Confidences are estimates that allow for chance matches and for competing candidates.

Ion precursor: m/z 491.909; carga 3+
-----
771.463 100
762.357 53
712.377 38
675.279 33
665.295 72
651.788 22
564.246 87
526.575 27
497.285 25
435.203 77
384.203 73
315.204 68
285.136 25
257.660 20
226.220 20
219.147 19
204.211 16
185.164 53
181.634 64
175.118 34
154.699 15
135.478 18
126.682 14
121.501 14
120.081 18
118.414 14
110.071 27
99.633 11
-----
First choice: VFHLQSPTEMER
Confidence: near certain
Formula: C64H100N18O20S
Calculated mass: 1472.7082 Da
Share of listed intensity explained: 52%
Backbone bonds with an ion: 7 of 11
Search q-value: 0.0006
Measured neutral mass: 1472.705 Da
Stretches of unproven order: V1-H3, Q5-S6, M10-E11
Identified fragments:
-----
771.463 100 unknown
762.357 53 y6
712.377 38 b6
675.279 33 unknown
665.295 72 y5
651.788 22 unknown
564.246 87 y4
526.575 27 unknown
497.285 25 b4
435.203 77 y3
384.203 73 b3
315.204 68 unknown
285.136 25 int(FH)
257.660 20 unknown
226.220 20 unknown
219.147 19 a2
204.211 16 unknown
185.164 53 unknown
181.634 64 unknown
175.118 34 y1
154.699 15 unknown
135.478 18 unknown
126.682 14 unknown
121.501 14 unknown
120.081 18 immonium F
118.414 14 unknown
110.071 27 immonium H
99.633 11 unknown
-----

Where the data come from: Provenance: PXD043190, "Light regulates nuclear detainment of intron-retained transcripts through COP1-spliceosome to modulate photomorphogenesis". The material is from Arabidopsis thaliana. Sample conditions: genotype: DCS1 overexpression (YFP tag); treatment: immunoprecipitation bait DCS1 (YFP tag). Protein cleavage by trypsin. Setup: Orbitrap Fusion, HCD.